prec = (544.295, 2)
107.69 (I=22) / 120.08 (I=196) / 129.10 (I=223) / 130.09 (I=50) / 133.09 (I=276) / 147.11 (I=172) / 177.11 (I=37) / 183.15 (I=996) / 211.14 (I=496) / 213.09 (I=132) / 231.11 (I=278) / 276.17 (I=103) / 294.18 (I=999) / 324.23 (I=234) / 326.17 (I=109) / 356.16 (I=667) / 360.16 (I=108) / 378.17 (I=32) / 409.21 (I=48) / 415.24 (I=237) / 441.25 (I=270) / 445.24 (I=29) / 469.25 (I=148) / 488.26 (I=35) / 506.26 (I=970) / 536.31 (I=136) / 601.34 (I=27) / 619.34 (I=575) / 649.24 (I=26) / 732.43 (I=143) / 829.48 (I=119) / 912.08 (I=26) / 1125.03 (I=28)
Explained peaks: 147.11 [y1 +K], 294.18 [y2 +F], 409.21 [y3 +D], 506.26 [y4 +P], 619.34 [y5 +L], 732.43 [y6 +I], 829.48 [y7 +P], 415.24 [y7 2+], 356.16 [b3 +(pyro)-QFP], 469.25 [b4 +I], 129.10 [y1-H2O], 130.09 [y1-NH3], 276.17 [y2-H2O], 601.34 [y5-H2O], 231.11 [a2], 441.25 [a4], 183.15 [internal PI-CO], 211.14 [internal PI], 213.09 [internal PD], 324.23 [internal PIL], 326.17 [internal LPD], 360.16 [internal PDF], 536.31 [internal PILPD], 120.08 [immonium F]
Candidate peptides:
  (pyro)-QFPILPDFK	0.99
Mods: cyclisation to pyroglutamate on the N-terminus; Chemical formula: C55H78N10O13; Calculated mass: 1086.5750 Da; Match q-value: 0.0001; Source protein: Heparin cofactor 2 (SERPIND1, F6XIG8); Location: 229-237; Taxon: Macaca mulatta

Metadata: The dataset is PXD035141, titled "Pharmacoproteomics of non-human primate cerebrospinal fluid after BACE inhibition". The sample was sourced from Macaca mulatta. Conditions of this sample: material: cerebrospinal fluid. Protease used: trypsin. Measured on Q Exactive (HCD).